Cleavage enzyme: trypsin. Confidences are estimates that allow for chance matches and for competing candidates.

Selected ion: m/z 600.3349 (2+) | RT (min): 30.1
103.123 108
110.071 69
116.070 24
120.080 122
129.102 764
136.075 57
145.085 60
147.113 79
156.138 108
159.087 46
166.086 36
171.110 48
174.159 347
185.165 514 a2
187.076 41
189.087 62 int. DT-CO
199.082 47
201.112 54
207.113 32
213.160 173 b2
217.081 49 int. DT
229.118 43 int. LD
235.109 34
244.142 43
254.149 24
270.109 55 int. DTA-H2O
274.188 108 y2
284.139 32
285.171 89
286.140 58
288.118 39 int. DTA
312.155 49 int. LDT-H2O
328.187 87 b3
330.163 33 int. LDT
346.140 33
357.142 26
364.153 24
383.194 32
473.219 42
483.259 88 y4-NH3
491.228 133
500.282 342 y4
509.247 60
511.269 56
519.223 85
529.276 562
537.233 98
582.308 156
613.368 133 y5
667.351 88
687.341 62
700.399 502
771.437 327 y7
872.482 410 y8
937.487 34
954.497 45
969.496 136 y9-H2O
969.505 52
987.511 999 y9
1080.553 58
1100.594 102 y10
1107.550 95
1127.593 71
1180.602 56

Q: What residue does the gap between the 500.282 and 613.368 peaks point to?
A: Gap of 113.086 observed, consistent with residue mass 113.084 for leucine or isoleucine (L/I).

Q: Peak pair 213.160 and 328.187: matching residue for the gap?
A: Gap 115.027: aspartate (D), residue mass 115.027.

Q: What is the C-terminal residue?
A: That is arginine (R).

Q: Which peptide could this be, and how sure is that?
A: VLDTASLPEVR
Estimated confidence: 0.99
Close rivals: none found

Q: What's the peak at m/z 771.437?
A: The ion y7 accounts for m/z 771.437: the last 7 residues (ASLPEVR), charge 1+.

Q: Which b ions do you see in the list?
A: b2 and b3.